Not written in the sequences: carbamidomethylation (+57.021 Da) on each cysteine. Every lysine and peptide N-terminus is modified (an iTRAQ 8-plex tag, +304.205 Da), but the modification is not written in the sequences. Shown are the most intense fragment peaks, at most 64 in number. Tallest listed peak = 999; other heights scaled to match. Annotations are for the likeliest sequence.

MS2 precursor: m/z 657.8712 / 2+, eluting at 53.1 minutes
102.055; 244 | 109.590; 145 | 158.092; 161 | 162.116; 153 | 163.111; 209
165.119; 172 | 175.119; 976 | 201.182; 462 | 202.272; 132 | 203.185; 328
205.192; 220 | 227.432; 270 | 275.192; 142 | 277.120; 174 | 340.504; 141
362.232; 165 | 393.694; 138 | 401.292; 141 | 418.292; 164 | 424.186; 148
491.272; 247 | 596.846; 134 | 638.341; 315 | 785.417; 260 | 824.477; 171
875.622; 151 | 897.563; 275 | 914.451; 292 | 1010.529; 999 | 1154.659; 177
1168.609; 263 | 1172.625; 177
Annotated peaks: y1 at 175.119; y3 at 401.292; y6 at 824.477; b1 at 362.232; b2 at 491.272; b3 at 638.341; b4 at 785.417; b5 at 914.451; y1-NH3 at 158.092; int. EFF at 424.186; imm. E at 102.055
Proposed peptide: GEFFELIR (confident, 98%)
Precursor mass error: -0.6 ppm
Bond coverage: 6 of 7
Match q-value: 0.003

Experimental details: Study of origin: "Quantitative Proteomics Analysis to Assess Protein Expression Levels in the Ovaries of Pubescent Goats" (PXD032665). Sample source (organism): Capra hircus. Experimental condition: strain: Anhui white goat; material: ovary; itraq mix: prepubertal and pubertal ovaries. The proteins were cleaved with trypsin. These spectra were measured on Q Exactive HF.